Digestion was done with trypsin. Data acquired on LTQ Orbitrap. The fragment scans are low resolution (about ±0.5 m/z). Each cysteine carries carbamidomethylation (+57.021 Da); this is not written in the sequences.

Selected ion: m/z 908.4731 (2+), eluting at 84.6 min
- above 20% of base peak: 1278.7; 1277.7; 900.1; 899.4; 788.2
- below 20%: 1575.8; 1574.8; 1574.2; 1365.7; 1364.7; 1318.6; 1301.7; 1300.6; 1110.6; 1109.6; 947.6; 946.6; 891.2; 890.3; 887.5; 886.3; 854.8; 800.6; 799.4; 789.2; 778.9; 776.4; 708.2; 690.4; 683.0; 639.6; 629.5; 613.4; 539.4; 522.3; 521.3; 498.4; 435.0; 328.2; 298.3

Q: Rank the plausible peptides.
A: QLPLSPAYFGEDGIFR(+6) 99%

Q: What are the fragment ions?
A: {"328.2": "y2", "498.4": "y4", "521.3": "b5-H2O", "522.3": "b5-NH3", "539.4": "b5", "613.4": "y5", "639.6": "y11 2+", "683.0": "y12 2+", "690.4": "b7-NH3", "778.9": "y14-H2O 2+", "788.2": "y14 2+", "799.4": "y7", "800.6": "y7 isotope", "899.4": "prec-H2O 2+", "946.6": "y8", "947.6": "y8 isotope", "1109.6": "y9", "1110.6": "y9 isotope", "1277.7": "y11", "1278.7": "y11 isotope", "1300.6": "b12-H2O", "1301.7": "b12-NH3", "1318.6": "b12", "1364.7": "y12", "1365.7": "y12 isotope", "1574.8": "y14", "1575.8": "y14 isotope"}

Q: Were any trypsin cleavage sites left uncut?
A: None were missed.

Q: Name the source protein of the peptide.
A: Pre-B-cell leukemia transcription factor-interacting protein 1 (Pbxip1, Q3TVI8), residues 631 to 646.